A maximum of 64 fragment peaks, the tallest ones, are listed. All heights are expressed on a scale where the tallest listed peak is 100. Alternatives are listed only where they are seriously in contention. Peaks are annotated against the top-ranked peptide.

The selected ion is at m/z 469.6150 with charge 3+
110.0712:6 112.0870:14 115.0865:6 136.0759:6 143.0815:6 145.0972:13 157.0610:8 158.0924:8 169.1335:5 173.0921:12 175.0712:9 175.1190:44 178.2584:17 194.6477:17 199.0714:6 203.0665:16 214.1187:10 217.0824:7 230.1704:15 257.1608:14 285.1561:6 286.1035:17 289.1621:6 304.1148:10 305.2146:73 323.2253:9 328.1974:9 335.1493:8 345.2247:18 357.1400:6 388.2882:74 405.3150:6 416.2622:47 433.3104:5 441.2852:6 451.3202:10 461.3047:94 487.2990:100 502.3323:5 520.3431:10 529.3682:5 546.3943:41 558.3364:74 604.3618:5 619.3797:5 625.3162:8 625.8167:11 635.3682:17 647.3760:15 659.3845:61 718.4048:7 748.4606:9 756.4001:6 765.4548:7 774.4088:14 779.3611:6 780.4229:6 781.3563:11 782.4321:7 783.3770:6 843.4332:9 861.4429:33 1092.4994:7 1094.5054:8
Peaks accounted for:
175.1190  y1 +R
345.2247  y3 +AV
416.2622  y4 +A
487.2990  y5 +A
558.3364  y6 +A
659.3845  y7 +T
774.4088  y8 +D
861.4429  y9 +S
647.3760  y10^2 +K[TMTpro]
546.3943  b2 +LK[TMTpro]
158.0924  y1-NH3
257.1608  y2-NH3
328.1974  y3-NH3
756.4001  y8-H2O
843.4332  y9-H2O
529.3682  b2-NH3
115.0865  int(AA-CO)
143.0815  int(AA)
145.0972  int(TA-CO)
173.0921  int(TA)
175.0712  int(SD-CO)
199.0714  int(DT-H2O)
203.0665  int(SD)
214.1187  int(AAA)
217.0824  int(DT)
285.1561  int(AAAA)
286.1035  int(SDT-H2O)
304.1148  int(SDT)
502.3323  int(K[TMTpro]S-H2O)
520.3431  int(K[TMTpro]S)
635.3682  int(K[TMTpro]SD)
112.0870  R-NH3 immonium
305.2146  tag ion
Candidate sequences:
1) LK[TMTpro]SDTAAAAVR - 99%
PTMs: a TMTpro tag on K2
Chemical formula: C54[13C]7H108N16[15N]2O19
Monoisotopic mass: 1405.8214 Da
Intensity explained: 65%
Backbone bonds with an ion: 9 of 10
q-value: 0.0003
Protein: Ubiquitin-like modifier-activating enzyme 1 (Uba1, Q02053)
Location: 527-537
Order not fixed by the main ion series: A9-V10

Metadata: The sample originates from Mus musculus. Sample conditions: material: heart. Proteolysis was carried out with trypsin. Tandem mass spectra were obtained on Orbitrap Fusion Lumos by means of HCD fragmentation.